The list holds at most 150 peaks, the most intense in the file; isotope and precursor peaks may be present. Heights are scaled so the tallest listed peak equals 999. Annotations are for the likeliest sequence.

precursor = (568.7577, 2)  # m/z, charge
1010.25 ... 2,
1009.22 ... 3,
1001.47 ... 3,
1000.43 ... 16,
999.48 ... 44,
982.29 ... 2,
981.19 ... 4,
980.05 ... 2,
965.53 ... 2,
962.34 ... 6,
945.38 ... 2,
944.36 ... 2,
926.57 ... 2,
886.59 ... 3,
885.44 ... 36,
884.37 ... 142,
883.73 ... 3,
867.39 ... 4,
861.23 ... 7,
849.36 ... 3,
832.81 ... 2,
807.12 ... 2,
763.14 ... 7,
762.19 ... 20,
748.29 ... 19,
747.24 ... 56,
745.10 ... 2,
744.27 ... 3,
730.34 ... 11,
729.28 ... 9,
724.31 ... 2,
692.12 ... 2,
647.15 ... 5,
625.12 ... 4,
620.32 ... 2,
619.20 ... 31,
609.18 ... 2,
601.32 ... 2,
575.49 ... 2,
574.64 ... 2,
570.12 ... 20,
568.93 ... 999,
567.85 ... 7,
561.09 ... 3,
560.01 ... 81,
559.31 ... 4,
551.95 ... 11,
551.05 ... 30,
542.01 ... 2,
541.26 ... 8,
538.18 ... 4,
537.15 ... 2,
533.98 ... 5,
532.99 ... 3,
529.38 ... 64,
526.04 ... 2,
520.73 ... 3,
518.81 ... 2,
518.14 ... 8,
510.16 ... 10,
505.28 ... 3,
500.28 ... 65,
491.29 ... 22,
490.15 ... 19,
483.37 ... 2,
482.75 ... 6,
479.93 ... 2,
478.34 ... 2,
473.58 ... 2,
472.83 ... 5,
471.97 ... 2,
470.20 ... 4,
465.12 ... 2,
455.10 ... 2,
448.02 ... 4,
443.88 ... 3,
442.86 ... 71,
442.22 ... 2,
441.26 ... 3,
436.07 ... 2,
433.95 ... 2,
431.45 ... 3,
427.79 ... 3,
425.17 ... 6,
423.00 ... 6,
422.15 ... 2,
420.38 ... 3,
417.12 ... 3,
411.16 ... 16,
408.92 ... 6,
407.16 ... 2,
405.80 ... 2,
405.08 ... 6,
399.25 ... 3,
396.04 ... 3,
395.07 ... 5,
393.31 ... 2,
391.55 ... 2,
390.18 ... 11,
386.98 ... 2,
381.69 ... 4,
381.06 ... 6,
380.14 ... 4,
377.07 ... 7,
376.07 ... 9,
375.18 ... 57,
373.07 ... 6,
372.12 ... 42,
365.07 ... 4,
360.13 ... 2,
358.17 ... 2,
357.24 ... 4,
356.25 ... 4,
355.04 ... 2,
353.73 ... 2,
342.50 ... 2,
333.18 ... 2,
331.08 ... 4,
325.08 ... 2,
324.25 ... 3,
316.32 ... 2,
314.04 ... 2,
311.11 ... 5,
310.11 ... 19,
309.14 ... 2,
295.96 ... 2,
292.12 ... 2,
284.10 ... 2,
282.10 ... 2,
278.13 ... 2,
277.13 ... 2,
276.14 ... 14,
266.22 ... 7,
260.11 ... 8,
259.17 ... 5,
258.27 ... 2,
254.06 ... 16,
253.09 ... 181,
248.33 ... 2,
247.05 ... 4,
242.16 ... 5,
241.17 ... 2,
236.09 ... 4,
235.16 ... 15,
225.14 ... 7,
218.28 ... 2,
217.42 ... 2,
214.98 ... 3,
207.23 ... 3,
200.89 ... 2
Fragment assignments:
y2+	276.14
y3+	375.18
y4+	490.15
y5+	619.20
y5++	310.11
y6+	747.24
y7+	884.37
y7++	442.86
y8+	999.48
y8++	500.28
b2+	253.09
b3+	390.18
b4+	518.14
b5+	647.15
b6+	762.19
b7+	861.23
b8+	962.34
y2-NH3+	259.17
y6-H2O+	729.28
y6-NH3+	730.34
y7-NH3+	867.39
y8-H2O++	491.29
b2-H2O+	235.16
b3-H2O+	372.12
a2+	225.14
prec-H2O++	560.01
b3-H2O+ 13C	373.07
y3+ 13C	376.07
y5+ 13C	620.32
y6+ 13C	748.29
b6+ 13C	763.14
y7+ 13C	885.44
y8+ 13C	1000.43
Call: HDHQEDVTR (confidence 99%)
Elemental formula: C45H69N17O18; Theoretical neutral mass: 1135.5006 Da; Precursor mass error: +0.2 ppm; Intensity explained: 41%; Bonds covered: 8 of 8; Organism: Bacillus subtilis; Order not fixed by the main ion series: none

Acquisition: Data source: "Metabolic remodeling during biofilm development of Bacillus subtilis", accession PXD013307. Sample source (organism): Bacillus subtilis subsp. subtilis NCIB 3610 = ATCC 6051 = DSM 10. Digestion was done with trypsin. Fragmented by HCD. Fragment m/z values are accurate only to about 0.5.